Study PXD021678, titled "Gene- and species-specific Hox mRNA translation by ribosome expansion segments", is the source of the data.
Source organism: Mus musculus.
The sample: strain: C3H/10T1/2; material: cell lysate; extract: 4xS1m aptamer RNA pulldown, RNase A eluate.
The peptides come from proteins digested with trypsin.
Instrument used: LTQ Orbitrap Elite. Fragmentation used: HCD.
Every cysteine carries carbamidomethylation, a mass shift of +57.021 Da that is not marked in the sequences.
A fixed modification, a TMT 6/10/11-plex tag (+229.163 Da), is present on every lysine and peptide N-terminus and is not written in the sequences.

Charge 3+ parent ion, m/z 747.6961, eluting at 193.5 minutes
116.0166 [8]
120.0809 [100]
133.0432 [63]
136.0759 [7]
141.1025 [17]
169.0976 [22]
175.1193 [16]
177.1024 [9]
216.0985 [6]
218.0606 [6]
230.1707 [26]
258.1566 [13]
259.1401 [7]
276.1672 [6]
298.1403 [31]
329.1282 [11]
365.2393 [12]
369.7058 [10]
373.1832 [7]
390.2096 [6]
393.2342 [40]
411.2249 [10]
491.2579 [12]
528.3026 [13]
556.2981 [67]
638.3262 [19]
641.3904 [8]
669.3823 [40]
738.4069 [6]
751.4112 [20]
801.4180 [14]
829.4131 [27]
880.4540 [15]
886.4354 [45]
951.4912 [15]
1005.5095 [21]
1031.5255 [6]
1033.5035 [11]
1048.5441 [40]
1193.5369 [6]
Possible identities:
1. YYLCGFCPAELFTNTR (near certain, 99%)
Calculated mass: 2240.0597 Da | Backbone bonds with an ion: 15 of 15 | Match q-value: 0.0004 | Source protein: Luc7-like protein 3 (Luc7l3, Q5SUF2) | Position in protein: 37-52 | Order not shown by the fragments: none
Assigned peaks: 120.0809 (imm(F)), 133.0432 (imm(C(cam))), 136.0759 (imm(Y)), 141.1025 (int. PA-CO), 169.0976 (int. PA), 175.1193 (y1), 216.0985 (int. TN), 218.0606 (int. CG), 230.1707 (intact tag), 258.1566 (y2-H2O), 259.1401 (y2-NH3), 276.1672 (y2), 298.1403 (int. PAE), 329.1282 (int. CPA), 365.2393 (a1), 373.1832 (y3-NH3), 390.2096 (y3), 393.2342 (b1), 411.2249 (int. PAEL), 491.2579 (y4), 528.3026 (a2), 556.2981 (b2), 638.3262 (y5), 641.3904 (a3), 669.3823 (b3), 751.4112 (y6), 801.4180 (a4), 829.4131 (b4), 880.4540 (y7), 886.4354 (b5), 951.4912 (y8), 1005.5095 (a6), 1031.5255 (y9-NH3), 1033.5035 (b6), 1048.5441 (y9), 1193.5369 (b7)